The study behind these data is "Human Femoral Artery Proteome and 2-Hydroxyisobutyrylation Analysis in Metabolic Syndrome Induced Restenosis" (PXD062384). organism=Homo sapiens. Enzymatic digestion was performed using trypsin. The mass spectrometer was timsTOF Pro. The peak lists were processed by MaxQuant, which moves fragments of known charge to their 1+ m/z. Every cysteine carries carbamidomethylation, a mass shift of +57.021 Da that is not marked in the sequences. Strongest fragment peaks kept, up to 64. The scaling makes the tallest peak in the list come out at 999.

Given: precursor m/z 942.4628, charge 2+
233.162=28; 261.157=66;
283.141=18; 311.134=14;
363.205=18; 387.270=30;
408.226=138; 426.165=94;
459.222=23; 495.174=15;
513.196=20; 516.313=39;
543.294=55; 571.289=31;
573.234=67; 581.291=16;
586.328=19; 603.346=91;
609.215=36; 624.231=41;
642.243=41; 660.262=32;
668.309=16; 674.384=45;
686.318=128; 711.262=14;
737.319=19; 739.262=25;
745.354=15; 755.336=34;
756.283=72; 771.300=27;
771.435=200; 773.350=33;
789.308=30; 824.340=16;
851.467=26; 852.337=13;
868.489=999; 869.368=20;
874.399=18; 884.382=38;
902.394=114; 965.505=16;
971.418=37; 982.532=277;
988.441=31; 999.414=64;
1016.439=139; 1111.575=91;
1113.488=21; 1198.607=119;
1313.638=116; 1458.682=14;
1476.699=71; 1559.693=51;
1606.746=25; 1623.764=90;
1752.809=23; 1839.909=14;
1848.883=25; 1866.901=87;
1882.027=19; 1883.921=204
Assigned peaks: y(3) at 387.270, y(4) at 516.313, y(5) at 603.346, y(6) at 674.384, y(7) at 771.435, y(8) at 868.489, y(9) at 982.532, y(10) at 1111.575, y(11) at 1198.607, y(12) at 1313.638, y(13) at 1476.699, y(14) at 1623.764, b(2) at 261.157, b(3) at 408.226, b(4) at 571.289, b(5) at 686.318, b(6) at 773.350, b(7) at 902.394, b(8) at 1016.439, b(9) at 1113.488, y(8)-NH3 at 851.467, y(9)-NH3 at 965.505, y(13)-H2O at 1458.682, y(14)-NH3 at 1606.746, y(15)-H2O at 1752.809, b(5)-H2O at 668.309, b(6)-H2O at 755.336, b(7)-H2O at 884.382, b(8)-NH3 at 999.414, a(2) at 233.162, a(4) at 543.294, a(6) at 745.354, a(7) at 874.399, a(8) at 988.441, p at 1883.921, internal FYD at 426.165, internal YDSE at 495.174, internal FYDS at 513.196, internal FFYD at 573.234, internal PPASEV at 581.291
Best match: IFFYDSENPPASEVLR
Match probability: 99%
Modifications: none
Chemical formula: C87H126N20O27
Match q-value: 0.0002
Source protein: Serum paraoxonase/arylesterase 1 (PON1, P27169)
Protein's organism: Homo sapiens
Order not fixed by the main ion series: I1-F2, V14-R16